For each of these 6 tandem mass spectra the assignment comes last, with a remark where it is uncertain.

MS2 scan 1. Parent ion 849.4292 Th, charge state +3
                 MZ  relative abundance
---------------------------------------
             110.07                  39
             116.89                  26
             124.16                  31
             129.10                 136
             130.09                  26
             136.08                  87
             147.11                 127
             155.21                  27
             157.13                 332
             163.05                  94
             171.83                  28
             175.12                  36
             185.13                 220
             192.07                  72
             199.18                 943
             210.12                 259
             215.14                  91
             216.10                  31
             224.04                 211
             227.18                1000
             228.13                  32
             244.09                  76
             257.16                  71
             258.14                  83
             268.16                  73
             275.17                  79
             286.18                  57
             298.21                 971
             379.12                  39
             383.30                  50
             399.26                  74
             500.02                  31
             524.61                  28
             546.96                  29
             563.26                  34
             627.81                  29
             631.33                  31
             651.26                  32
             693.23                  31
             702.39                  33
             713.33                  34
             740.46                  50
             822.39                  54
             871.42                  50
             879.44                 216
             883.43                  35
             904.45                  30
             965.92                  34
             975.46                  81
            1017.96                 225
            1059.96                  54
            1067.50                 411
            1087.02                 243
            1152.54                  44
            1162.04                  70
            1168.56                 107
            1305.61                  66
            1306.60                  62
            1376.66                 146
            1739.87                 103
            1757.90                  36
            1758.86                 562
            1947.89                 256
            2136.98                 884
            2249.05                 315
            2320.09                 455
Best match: LLAITSC[+71.0371]P[+15.9949]NGIAHTYMAAENLQK
P(correct): 90%
Marked peaks:
y1	147.11
y2	275.17
y5	631.33
y6	702.39
y8	904.45
y10	1168.56
y11	1305.61
y12	1376.66
y17	1947.89
y18 2+	1017.96
y20	2249.05
y21	2320.09
b2	227.18
b3	298.21
y1-H2O	129.10
y1-NH3	130.09
y2-H2O	257.16
y2-NH3	258.14
y15-NH3 2+	822.39
y17-NH3 2+	965.92
a2	199.18
internal LA-CO	157.13
internal LA	185.13
internal IT	215.14
internal EN-CO	216.10
internal NL	228.13
internal EN	244.09
internal AIT-H2O	268.16
internal AIT	286.18
internal LAIT	399.26
immonium H	110.07
immonium Y	136.08

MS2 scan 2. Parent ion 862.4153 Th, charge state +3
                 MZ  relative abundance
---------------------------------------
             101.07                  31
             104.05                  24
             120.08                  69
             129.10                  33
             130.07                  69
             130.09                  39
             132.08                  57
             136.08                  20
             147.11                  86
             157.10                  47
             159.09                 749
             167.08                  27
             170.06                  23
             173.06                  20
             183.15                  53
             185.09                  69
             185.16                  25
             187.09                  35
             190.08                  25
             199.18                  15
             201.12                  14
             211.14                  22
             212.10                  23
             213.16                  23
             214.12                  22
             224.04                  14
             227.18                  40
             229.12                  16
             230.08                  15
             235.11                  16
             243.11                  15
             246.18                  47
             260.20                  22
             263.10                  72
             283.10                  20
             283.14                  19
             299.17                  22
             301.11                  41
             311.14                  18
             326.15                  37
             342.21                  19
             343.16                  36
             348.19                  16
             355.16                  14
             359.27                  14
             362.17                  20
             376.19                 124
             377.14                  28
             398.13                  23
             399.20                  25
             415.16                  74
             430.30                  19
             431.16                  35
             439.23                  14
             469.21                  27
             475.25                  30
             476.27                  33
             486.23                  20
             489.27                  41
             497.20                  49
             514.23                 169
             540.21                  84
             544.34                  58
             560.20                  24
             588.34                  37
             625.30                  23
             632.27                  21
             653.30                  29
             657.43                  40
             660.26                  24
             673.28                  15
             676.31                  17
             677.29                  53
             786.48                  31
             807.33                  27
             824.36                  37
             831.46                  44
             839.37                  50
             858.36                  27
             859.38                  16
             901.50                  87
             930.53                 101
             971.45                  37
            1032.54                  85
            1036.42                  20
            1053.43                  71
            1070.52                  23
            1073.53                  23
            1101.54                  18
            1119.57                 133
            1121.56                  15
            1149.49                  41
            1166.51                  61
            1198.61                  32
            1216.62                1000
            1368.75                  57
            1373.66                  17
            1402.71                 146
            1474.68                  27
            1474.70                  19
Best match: not identified

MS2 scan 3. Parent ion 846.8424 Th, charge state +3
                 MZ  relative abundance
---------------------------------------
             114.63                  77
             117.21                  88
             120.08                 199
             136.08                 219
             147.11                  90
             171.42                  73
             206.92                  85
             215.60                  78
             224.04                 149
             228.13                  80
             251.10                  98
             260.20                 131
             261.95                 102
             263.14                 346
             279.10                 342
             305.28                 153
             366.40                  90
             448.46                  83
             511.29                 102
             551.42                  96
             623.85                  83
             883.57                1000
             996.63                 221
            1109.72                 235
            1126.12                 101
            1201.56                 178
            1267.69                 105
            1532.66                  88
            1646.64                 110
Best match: GTVTGIVATASSLASILLPIATGLIAK
P(correct): 60%
Marked peaks:
y1	147.11
y9	883.57
y10	996.63
y11	1109.72
b6-H2O	511.29

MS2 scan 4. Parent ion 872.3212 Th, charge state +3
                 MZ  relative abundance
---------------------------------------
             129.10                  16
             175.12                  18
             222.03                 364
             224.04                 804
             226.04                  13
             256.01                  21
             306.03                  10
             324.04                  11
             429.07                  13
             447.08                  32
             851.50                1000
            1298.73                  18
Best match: unidentified

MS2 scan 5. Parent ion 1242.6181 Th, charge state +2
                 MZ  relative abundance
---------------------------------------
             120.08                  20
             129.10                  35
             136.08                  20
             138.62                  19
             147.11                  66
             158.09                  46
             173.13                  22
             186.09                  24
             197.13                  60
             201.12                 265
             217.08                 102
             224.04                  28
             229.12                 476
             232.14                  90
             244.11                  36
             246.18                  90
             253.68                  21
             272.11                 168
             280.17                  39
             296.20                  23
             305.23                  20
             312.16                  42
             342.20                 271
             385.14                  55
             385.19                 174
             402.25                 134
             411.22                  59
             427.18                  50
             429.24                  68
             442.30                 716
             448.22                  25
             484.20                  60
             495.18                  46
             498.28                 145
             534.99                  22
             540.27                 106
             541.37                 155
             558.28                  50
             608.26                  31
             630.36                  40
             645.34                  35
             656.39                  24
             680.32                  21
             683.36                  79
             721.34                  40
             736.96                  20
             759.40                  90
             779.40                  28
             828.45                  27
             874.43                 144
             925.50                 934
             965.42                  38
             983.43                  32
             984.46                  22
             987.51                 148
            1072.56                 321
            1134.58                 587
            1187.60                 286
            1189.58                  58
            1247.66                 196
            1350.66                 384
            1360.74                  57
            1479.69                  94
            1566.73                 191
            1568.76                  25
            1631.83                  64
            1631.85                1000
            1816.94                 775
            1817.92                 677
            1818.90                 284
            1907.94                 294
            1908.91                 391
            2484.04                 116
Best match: not identified

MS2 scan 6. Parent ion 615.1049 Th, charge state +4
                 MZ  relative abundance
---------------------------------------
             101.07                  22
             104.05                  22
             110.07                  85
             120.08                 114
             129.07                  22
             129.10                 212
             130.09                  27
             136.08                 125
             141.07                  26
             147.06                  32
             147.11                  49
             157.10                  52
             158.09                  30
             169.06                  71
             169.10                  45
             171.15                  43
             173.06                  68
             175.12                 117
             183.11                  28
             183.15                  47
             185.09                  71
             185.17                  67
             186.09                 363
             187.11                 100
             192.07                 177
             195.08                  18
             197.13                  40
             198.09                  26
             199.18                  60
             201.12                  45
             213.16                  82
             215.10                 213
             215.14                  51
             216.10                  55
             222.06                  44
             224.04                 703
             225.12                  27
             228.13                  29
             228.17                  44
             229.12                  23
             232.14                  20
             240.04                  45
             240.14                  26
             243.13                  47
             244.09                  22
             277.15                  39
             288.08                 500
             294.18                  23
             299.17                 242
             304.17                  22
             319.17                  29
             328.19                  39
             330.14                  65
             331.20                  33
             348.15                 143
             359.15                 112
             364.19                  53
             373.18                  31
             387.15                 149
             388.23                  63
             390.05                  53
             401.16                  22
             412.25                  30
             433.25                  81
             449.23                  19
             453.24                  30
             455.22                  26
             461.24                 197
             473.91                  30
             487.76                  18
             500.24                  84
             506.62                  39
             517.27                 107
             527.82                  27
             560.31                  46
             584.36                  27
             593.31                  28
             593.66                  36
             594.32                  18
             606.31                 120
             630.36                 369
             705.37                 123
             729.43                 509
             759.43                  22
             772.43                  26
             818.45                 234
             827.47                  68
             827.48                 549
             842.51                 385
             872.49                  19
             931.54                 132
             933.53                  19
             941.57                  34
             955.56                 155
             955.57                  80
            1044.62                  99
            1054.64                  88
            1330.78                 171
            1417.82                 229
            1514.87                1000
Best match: not identified

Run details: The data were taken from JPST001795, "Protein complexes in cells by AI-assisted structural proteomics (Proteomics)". Organism of origin: Bacillus subtilis subsp. subtilis str. 168. In-cell crosslinking mass spectrometry (DSSO crosslinker) and co-fractionation mass spectrometry were combined to identify protein–protein interactions in Bacillus subtilis 168. The interactions were then modelled with AlphaFold-Multimer. A whole-cell label-free proteome of untreated cells was used to estimate protein abundance. Sample details: strain: 168. Cleavage enzyme: trypsin. MS/MS acquired on Q Exactive.